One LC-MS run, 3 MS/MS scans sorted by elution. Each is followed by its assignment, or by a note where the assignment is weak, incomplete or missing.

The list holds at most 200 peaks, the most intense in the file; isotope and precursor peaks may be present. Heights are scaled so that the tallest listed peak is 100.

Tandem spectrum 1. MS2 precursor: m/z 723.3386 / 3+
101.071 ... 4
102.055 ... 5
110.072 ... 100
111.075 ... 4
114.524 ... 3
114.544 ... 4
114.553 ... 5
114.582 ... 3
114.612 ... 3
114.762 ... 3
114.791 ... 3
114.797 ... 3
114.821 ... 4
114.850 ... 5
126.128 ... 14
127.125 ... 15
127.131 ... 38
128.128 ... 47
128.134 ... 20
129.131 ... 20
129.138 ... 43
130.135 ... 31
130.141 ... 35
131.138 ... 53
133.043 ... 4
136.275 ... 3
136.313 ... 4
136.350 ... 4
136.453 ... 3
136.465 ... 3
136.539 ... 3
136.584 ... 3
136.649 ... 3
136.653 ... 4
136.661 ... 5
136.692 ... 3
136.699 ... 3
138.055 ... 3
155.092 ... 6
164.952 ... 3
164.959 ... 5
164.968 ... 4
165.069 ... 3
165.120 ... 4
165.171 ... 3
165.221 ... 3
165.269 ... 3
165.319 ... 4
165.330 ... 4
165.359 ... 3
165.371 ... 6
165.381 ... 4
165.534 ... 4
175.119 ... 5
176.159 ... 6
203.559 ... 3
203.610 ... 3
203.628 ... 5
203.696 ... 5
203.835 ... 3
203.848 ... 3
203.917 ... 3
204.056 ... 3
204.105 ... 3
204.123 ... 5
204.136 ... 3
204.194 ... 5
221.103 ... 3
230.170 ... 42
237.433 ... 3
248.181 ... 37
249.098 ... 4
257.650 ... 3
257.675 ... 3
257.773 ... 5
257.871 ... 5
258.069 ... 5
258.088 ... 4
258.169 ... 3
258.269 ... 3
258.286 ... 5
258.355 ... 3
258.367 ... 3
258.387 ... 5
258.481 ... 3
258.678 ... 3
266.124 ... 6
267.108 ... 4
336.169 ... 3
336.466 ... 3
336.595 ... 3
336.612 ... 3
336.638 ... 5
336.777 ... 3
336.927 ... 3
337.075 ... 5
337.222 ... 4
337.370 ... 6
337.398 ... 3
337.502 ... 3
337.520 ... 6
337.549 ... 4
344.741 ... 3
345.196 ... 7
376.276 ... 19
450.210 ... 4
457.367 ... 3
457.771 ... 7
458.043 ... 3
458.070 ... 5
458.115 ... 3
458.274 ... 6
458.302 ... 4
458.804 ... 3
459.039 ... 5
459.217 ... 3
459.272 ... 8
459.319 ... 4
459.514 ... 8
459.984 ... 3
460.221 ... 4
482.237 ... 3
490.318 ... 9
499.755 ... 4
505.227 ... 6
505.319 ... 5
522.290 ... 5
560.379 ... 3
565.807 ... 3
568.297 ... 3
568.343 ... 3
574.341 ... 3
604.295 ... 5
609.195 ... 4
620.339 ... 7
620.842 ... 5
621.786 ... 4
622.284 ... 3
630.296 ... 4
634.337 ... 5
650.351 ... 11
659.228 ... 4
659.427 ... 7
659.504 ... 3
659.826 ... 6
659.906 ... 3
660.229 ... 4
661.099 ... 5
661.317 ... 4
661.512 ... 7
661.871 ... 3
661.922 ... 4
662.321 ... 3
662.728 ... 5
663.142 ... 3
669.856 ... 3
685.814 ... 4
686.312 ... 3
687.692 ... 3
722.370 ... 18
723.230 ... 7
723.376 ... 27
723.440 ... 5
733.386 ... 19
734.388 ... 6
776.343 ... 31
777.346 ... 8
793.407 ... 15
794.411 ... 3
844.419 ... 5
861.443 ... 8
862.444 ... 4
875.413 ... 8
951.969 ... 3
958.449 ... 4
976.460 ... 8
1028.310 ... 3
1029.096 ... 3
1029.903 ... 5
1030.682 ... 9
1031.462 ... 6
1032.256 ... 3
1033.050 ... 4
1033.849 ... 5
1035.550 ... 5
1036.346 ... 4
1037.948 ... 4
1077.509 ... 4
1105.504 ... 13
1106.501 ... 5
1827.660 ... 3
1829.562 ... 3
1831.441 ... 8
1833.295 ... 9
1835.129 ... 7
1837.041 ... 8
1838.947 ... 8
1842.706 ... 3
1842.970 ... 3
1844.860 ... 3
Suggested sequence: (tmt)-DC(cam)VGDVTEHQM(ox)C(cam)NK(tmt) with an M+1 precursor (very high, 99%)
Mods: a TMT 6/10/11-plex tag on the N-terminus, carbamidomethylation on C2, oxidation on M11, carbamidomethylation on C12 and a TMT 6/10/11-plex tag on K14
Elemental formula: C81[13C]8H145N23[15N]2O31S3
Bond coverage: 13 of 13
From protein: Thrombospondin-2 (Thbs2, Q03350)
Stretches of unproven order: none
Peaks accounted for: immonium Q (101.071), immonium E (102.055), immonium H (110.072), immonium H 13C (111.075), tag reporter (126.128), tag reporter (127.125), tag reporter (127.131), tag reporter (128.128), tag reporter (128.134), tag reporter (129.131), tag reporter (129.138), tag reporter (130.135), tag reporter (130.141), tag reporter (131.138), immonium C(cam) (133.043), cleaved tag (230.170), b1 (345.196), y1 (376.276), y2 (490.318), b2 (505.227), b3 (604.295), b9^2 (621.786), b9^2 13C (622.284), y3 (650.351), b4 (661.317), b10^2 (685.814), b10^2 13C (686.312), y4-CH4SO (733.386), y4-CH4SO 13C (734.388), b5 (776.343), b5 13C (777.346), y5-CH4SO (861.443), y5-CH4SO 13C (862.444), b6 (875.413), b7-H2O (958.449), b7 (976.460), a8 (1077.509), b8 (1105.504), b8 13C (1106.501)

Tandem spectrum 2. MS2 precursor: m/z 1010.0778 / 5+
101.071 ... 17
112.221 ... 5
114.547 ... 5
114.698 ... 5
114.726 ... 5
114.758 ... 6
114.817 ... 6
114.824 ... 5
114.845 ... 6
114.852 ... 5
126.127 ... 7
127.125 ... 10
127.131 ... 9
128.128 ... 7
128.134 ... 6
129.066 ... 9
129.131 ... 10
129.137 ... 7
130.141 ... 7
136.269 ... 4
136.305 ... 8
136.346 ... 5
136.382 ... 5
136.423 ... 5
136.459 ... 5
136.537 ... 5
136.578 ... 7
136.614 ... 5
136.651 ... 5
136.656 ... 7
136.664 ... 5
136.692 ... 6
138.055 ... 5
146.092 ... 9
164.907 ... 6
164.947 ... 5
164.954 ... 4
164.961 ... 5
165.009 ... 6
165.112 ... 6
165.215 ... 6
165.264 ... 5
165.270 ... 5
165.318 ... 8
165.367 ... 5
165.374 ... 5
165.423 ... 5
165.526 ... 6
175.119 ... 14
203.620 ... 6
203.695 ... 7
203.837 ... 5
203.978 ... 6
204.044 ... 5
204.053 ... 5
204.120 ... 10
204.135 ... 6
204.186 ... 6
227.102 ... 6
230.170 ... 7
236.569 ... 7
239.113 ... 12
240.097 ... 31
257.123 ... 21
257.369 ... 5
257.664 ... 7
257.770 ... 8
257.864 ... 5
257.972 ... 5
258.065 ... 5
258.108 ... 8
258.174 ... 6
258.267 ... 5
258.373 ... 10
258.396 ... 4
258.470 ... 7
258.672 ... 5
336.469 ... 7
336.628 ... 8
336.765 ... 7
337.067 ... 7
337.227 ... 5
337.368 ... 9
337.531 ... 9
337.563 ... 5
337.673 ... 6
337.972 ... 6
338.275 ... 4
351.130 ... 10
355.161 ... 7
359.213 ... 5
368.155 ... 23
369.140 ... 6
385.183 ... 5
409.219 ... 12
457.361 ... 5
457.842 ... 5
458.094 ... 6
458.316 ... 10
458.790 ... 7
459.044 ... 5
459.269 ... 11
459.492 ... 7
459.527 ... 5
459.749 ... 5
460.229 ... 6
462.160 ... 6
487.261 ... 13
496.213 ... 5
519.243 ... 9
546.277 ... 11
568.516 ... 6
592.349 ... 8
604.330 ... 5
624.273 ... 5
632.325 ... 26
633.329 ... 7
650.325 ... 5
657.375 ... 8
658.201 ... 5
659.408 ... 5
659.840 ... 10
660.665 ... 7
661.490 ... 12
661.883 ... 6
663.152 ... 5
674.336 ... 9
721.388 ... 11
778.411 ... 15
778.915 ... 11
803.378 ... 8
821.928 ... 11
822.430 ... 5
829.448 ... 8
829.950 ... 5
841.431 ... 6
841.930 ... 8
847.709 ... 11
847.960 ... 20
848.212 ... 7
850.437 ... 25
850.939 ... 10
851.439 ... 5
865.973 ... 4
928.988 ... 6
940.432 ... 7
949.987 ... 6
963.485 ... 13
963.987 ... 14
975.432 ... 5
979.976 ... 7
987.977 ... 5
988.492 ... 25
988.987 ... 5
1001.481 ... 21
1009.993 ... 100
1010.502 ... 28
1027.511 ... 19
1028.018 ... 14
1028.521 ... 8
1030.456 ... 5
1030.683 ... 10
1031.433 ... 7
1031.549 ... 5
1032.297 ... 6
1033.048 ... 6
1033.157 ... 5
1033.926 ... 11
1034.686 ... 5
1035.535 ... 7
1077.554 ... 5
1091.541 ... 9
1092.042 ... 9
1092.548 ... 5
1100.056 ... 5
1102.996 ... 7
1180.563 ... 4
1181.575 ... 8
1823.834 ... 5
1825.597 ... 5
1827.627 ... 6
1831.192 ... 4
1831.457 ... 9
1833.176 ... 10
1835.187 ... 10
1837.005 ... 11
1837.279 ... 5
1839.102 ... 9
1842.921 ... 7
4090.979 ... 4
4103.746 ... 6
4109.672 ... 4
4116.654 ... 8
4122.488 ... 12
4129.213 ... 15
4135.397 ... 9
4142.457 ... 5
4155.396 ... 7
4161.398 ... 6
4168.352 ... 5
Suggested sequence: (tmt)-EC(cam)LPPK(tmt)EENSGPEQQQQQEQQQQQQQQQEQHEQHSFR with an M+2 precursor (moderate, 75%)
Peaks accounted for: immonium Q (101.071), tag reporter (126.127), tag reporter (127.125), tag reporter (127.131), tag reporter (128.128), tag reporter (128.134), tag reporter (129.131), tag reporter (129.137), tag reporter (130.141), y1 (175.119), cleaved tag (230.170), y5^2 (337.673), internal PEQ (355.161), b1 (359.213), internal QQQ (385.183), y3 (409.219), b2 (519.243), y4 (546.277), b6^2 (592.349), a3 (604.330), b3 (632.325), b3 13C (633.329), y5 (674.336), b8^2 (721.388), b9^2 (778.411), b9^2 13C (778.915), y6 (803.378), b10^2 (821.928), b10^2 13C (822.430), b11-H2O^2 (841.431), b11-NH3^2 (841.930), b11^2 (850.437), b11^2 13C (850.939), b11^2 13C2 (851.439), y7 (940.432), b13^2 (963.485), b13^2 13C (963.987), b14^2 (1027.511), b14^2 13C (1028.018), b14^2 13C2 (1028.521), b15^2 (1091.541), b15^2 13C (1092.042), b15^2 13C2 (1092.548), y17-NH3^2 (1102.996)

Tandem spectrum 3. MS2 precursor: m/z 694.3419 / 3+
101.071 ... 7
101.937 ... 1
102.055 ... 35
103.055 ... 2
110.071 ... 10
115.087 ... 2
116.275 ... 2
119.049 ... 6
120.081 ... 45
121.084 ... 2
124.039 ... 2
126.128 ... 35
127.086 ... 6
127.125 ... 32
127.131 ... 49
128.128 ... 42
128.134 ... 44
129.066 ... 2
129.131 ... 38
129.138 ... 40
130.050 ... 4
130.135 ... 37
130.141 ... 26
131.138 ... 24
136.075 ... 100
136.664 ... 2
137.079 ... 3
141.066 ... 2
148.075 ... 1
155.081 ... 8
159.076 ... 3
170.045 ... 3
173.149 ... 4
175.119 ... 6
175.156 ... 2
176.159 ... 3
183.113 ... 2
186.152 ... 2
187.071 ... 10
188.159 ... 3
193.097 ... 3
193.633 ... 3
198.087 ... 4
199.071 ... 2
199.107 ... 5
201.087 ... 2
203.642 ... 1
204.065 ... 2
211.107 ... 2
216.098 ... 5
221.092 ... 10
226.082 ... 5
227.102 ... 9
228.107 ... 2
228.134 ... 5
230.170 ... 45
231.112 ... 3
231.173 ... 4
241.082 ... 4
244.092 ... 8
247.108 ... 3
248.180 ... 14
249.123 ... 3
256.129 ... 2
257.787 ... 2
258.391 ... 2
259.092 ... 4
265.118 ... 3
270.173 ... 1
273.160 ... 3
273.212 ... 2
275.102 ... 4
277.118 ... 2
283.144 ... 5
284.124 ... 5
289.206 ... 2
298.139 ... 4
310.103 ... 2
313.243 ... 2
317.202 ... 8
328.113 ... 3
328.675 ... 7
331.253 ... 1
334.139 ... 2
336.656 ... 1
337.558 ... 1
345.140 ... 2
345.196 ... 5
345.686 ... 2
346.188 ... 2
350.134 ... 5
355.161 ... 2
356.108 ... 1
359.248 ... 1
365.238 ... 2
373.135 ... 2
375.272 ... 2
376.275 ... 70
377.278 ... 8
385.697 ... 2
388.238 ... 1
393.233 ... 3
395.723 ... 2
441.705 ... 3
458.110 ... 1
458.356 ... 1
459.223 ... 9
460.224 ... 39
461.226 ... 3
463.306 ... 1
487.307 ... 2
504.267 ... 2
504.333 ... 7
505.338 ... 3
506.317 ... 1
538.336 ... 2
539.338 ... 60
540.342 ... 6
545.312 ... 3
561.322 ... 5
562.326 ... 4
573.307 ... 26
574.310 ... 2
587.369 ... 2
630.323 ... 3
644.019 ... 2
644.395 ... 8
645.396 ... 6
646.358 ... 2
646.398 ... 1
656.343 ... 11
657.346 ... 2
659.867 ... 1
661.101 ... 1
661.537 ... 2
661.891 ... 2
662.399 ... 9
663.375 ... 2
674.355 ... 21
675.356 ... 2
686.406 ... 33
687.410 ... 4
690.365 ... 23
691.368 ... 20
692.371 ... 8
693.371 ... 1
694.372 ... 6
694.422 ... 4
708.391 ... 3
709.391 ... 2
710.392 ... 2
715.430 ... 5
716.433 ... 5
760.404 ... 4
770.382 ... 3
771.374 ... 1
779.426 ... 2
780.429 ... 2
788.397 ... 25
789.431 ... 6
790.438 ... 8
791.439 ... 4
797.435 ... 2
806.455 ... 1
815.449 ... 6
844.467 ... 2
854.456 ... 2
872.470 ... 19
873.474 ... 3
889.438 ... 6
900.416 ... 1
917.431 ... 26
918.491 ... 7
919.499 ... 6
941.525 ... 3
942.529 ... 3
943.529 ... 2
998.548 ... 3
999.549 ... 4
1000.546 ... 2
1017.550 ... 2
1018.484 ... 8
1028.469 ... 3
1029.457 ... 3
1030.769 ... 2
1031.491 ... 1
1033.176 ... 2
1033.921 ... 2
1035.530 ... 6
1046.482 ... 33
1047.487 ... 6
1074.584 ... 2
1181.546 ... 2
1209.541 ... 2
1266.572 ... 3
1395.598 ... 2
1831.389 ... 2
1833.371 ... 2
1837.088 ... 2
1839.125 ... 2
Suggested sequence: (tmt)-DDITNEEYGEFYK(tmt) (very high, 99%)
Mods: a TMT 6/10/11-plex tag on the N-terminus and a TMT 6/10/11-plex tag on K13
Elemental formula: C88[13C]8H139N17[15N]2O32
Mass error: -0.2 ppm
Bond coverage: 11 of 12
From protein: Heat shock protein HSP 90-alpha (Hsp90aa1, P07901)
Cleavage: one end was not made by the enzyme
Stretches of unproven order: none
Peaks accounted for: immonium E (102.055), immonium F (120.081), immonium F 13C (121.084), tag reporter (126.128), tag reporter (127.125), tag reporter (127.131), tag reporter (128.128), tag reporter (128.134), tag reporter (129.131), tag reporter (129.138), tag reporter (130.135), tag reporter (130.141), tag reporter (131.138), immonium Y (136.075), immonium Y 13C (137.079), internal GE-CO (159.076), internal GE (187.071), internal YG-CO (193.097), internal TN-H2O (198.087), internal TN (216.098), internal YG (221.092), internal NE-H2O (226.082), cleaved tag (230.170), cleaved tag 13C (231.173), internal EE-H2O (241.082), internal NE (244.092), internal EF-CO (249.123), internal EE (259.092), y2^2 (270.173), internal EF (277.118), a1 (317.202), internal GEF (334.139), internal TNE (345.140), b1 (345.196), internal EYG (350.134), y1-NH3 (359.248), internal NEE (373.135), y1 (376.275), y1 13C (377.278), b2 (460.224), b2 13C (461.226), y2 (539.338), y2 13C (540.342), a3 (545.312), b3 (573.307), b3 13C (574.310), a4 (646.358), b4-H2O (656.343), b4-H2O 13C (657.346), b4 (674.355), b4 13C (675.356), y3 (686.406), y3 13C (687.410), a5 (760.404), b5-H2O (770.382), b5-NH3 (771.374), b5 (788.397), y4-H2O (797.435), y4 (815.449), y5-H2O (854.456), y5 (872.470), y5 13C (873.474), b6-NH3 (900.416), a7 (1018.484), b7-H2O (1028.469), b7-NH3 (1029.457), y6 (1035.530), b7 (1046.482), b7 13C (1047.487), a8 (1181.546), b8 (1209.541), b9 (1266.572), b10 (1395.598)

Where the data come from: The sample analysed here came from Mus musculus. Digestion protease: trypsin. Run on Q Exactive, fragmented with HCD.